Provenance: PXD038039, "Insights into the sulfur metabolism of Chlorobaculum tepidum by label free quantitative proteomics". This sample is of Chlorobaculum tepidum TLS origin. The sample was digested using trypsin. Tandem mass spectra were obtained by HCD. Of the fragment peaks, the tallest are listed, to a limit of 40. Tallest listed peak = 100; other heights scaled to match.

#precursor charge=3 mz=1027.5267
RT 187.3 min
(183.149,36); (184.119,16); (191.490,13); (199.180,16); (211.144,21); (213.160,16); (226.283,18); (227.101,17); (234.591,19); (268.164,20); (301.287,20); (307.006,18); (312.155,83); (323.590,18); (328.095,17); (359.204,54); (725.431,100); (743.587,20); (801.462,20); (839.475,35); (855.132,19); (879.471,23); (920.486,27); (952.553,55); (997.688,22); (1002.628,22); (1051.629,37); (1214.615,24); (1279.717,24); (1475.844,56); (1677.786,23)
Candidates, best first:
  ILPIEDM(+15.99)PFMEDGTPVDIVLNPLGVPSR	50%
  ILPIEDMPFM(+15.99)EDGTPVDIVLNPLGVPSR	40%
Too few site-determining ions to place the modification firmly.
From protein: DNA-directed RNA polymerase subunit beta (rpoB, Q8KG15); Position in protein: 1092-1119
Assignments, assuming the first: 183.149 (LP-28 internal), 199.180 (a2), 211.144 (LP internal), 213.160 (IV internal), 268.164 (PLG internal), 312.155 (PVD internal), 359.204 (y3), 725.431 (y7), 839.475 (y8), 952.553 (y9), 1051.629 (y10), 1475.844 (y14)